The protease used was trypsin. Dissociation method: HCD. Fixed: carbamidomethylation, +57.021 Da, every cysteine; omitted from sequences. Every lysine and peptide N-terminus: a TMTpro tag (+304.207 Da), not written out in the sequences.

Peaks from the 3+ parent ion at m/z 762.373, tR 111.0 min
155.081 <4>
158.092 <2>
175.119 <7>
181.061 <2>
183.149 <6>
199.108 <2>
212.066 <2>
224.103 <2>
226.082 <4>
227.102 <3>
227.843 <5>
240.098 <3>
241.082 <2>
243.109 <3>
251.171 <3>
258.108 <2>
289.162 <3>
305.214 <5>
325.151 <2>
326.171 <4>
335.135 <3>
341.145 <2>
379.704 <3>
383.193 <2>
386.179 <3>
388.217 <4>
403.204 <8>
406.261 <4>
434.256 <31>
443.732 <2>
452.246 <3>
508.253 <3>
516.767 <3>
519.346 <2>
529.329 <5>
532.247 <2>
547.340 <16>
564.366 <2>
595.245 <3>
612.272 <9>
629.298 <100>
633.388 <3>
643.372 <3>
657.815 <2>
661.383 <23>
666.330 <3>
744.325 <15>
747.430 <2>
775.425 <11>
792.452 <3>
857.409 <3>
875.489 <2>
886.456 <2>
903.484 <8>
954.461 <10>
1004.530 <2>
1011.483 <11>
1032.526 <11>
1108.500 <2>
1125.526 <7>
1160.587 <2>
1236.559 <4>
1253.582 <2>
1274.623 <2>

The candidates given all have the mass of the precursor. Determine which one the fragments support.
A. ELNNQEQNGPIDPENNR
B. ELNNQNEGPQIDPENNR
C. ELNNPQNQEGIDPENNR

A fits best.

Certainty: 99%
Peak assignments:
  155.081 internal GP
  158.092 y_1-NH3+
  175.119 y_1+
  199.108 internal PE-CO
  227.102 internal PE
  240.098 internal QE-H2O
  243.109 internal NQ
  258.108 internal QE
  289.162 y_2+
  305.214 whole tag
  326.171 internal PID
  341.145 internal PEN
  383.193 internal GPID
  386.179 y_3-NH3+
  403.204 y_3+
  406.261 a_1+
  434.256 b_1+
  519.346 a_2+
  529.329 b_2-H2O+
  532.247 y_4+
  547.340 b_2+
  612.272 y_5-NH3+
  629.298 y_5+
  633.388 a_3+
  643.372 b_3-H2O+
  661.383 b_3+
  744.325 y_6+
  747.430 a_4+
  775.425 b_4+
  857.409 y_7+
  875.489 a_5+
  886.456 b_5-NH3+
  903.484 b_5+
  954.461 y_8+
  1004.530 a_6+
  1011.483 y_9+
  1032.526 b_6+
  1108.500 y_10-NH3+
  1125.526 y_10+
  1160.587 b_7+
  1236.559 y_11-NH3+
  1253.582 y_11+
  1274.623 b_8+